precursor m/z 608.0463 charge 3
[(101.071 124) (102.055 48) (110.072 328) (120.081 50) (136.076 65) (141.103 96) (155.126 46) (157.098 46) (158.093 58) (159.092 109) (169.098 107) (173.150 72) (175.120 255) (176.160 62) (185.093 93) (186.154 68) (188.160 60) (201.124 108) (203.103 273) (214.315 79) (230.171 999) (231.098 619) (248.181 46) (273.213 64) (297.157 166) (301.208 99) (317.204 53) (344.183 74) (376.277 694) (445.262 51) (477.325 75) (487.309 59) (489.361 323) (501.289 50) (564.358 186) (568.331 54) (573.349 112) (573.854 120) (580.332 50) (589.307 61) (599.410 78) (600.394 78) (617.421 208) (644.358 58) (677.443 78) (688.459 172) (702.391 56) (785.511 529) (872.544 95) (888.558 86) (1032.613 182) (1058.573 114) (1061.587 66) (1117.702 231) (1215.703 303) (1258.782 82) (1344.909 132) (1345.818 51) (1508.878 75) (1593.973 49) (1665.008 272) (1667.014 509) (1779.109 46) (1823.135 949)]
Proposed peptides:
1. (tmt)-ATK(tmt)ESGLISTK(tmt) [99%]
Modifications: a TMT 6/10/11-plex tag on the N-terminus, a TMT 6/10/11-plex tag on K3 and a TMT 6/10/11-plex tag on K11
Chemical formula: C72[13C]12H147N16[15N]3O24
Calculated mass: 1821.1180 Da
Share of listed intensity explained: 27%
Cleavages seen: 7 of 10
Source protein: p21-activated protein kinase-interacting protein 1 (PAK1IP1, Q9NWT1)
Residues: 361-371
Taxon: Homo sapiens
Residues the ladder does not order: T2-E4, S5-G6
Annotation: {"102.055": "E immonium", "230.171": "intact tag", "273.213": "a1", "301.208": "b1", "376.277": "y1", "477.325": "y2", "564.358": "y3", "573.349": "b7^2", "573.854": "b7^2 13C", "677.443": "y4", "888.558": "b4", "1032.613": "b6", "1258.782": "b8", "1345.818": "b9"}

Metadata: The material is from Homo sapiens. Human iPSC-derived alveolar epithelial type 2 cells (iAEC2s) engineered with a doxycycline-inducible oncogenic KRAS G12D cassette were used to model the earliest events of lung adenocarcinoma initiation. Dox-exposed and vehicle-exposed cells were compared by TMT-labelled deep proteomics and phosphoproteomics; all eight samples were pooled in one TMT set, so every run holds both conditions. The sample: strain: iPSC line with NKX2-1 GFP and SFTPC tdTomato reporters; material: iPSC-derived alveolar epithelial type 2 cells; genotype: doxycycline-inducible KRAS G12D in AAVS1; extract: whole proteome; tmt mix: doxycycline vs vehicle. Proteins were proteolysed with trypsin. Spectrometer: Q Exactive HF-X. Note that fragments of known charge are reported as if singly charged.